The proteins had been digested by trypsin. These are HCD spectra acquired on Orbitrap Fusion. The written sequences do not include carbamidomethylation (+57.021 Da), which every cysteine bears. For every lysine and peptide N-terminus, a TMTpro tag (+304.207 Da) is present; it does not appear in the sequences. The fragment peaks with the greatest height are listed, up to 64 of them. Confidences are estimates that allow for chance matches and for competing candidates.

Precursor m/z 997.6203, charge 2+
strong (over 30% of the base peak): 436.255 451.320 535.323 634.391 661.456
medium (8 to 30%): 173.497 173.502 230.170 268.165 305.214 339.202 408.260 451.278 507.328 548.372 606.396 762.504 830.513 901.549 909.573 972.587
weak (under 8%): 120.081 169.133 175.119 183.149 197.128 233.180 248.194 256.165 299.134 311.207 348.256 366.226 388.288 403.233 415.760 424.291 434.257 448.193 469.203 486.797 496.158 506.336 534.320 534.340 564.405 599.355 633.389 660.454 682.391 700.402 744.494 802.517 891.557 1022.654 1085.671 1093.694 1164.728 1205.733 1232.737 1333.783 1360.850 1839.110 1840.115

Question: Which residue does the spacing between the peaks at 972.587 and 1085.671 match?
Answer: With a residue mass of 113.084, leucine or isoleucine (L/I) matches the gap of 113.084.

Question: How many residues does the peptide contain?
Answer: 13 residues long.

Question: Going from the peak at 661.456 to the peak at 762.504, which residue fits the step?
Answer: A gap of 101.048 fits threonine (T), residue mass 101.048.

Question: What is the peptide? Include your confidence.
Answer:
  MVVPVAALFTPLK (99%)

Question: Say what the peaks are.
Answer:
imm F 120.081
internal VP-CO 169.133
internal VP 197.128
internal AAL 256.165
internal PVA 268.165
whole tag 305.214
internal PVAA 339.202
internal AALF 403.233
a1 408.260
b1 436.255
y1 451.320
a2 507.328
b2 535.323
y2 564.405
internal PVAALF 599.355
a3 606.396
b3 634.391
y3 661.456
y4-H2O 744.494
y4 762.504
a5 802.517
b5 830.513
y5-H2O 891.557
b6 901.549
y5 909.573
b7 972.587
y6 1022.654
b8 1085.671
y7 1093.694
y8 1164.728
b9 1232.737
b10 1333.783
y10 1360.850

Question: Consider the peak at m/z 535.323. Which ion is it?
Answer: m/z 535.323 represents b2, namely the first 2 residues (MV), charge 1+.

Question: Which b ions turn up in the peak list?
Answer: b1, b2, b3, b5, b6, b7, b8, b9 and b10.